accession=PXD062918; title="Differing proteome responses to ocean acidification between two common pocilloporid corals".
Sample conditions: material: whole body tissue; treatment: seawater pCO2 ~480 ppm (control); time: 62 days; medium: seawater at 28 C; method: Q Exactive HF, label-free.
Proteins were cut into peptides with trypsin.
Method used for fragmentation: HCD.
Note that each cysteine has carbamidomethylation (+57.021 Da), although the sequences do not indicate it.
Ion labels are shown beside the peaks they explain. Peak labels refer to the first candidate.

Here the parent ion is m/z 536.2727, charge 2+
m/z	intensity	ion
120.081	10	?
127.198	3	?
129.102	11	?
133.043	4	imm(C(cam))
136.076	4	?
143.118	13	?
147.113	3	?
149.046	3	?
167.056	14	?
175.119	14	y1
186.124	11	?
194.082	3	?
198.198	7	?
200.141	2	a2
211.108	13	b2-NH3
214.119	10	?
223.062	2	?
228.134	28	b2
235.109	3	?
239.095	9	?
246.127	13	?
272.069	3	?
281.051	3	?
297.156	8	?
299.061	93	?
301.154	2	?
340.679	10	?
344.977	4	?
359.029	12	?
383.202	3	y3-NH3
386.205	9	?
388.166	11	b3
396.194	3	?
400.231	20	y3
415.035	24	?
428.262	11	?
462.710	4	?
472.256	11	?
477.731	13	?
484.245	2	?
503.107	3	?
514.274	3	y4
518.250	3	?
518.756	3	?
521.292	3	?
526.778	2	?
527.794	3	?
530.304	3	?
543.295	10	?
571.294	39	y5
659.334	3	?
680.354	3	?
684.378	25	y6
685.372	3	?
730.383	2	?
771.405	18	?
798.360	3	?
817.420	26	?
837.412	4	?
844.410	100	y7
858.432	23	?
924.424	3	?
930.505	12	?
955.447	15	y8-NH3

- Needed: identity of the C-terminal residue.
  Arginine, i.e. R.

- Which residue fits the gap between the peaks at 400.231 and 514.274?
  The spacing comes out at 114.043. That corresponds to asparagine (N), residue mass 114.043.

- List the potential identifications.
  VQCLGNPQR
P(correct): 0.99

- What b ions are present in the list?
  b2 and b3.

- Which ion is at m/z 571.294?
  m/z: 571.294 | Ion: y5 | Description: the last 5 residues (GNPQR), charge 1+